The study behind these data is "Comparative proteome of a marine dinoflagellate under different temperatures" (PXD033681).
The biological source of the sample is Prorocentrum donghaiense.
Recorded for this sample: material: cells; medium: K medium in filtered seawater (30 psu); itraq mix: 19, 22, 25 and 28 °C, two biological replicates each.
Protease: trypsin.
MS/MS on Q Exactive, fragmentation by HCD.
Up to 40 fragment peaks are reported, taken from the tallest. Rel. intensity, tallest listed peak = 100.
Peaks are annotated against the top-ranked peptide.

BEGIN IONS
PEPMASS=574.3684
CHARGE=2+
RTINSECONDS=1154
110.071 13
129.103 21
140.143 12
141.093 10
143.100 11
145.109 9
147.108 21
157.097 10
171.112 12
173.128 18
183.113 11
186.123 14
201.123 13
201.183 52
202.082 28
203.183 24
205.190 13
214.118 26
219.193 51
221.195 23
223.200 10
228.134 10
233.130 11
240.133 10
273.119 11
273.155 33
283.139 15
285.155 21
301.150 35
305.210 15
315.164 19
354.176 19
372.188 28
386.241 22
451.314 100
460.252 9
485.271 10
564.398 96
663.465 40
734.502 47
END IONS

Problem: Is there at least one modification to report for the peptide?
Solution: Modified: yes (an iTRAQ 8-plex tag on K9).

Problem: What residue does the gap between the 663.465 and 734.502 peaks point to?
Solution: For a gap of 71.037, the match is alanine (A), with residue mass 71.037.

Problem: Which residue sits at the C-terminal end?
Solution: Lysine, K.

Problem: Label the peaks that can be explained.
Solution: 451.31: y1 | 564.40: y2 | 663.47: y3 | 734.50: y4 | 201.12: b2 | 315.16: b4 | 485.27: b6 | 183.11: b2-H2O | 240.13: b3-H2O | 173.13: a2 | 202.08: SGG internal | 214.12: GGV internal | 228.13: GVA internal | 285.16: GGVA internal | 301.15: SGGV internal | 305.21: tag ion

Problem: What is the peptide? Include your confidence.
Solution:
1. LSGGVAVIK(+304.21)	0.99

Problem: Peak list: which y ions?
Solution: y1, y2, y3 and y4.

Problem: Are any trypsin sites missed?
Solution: None present.

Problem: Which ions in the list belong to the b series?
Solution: b2, b4 and b6.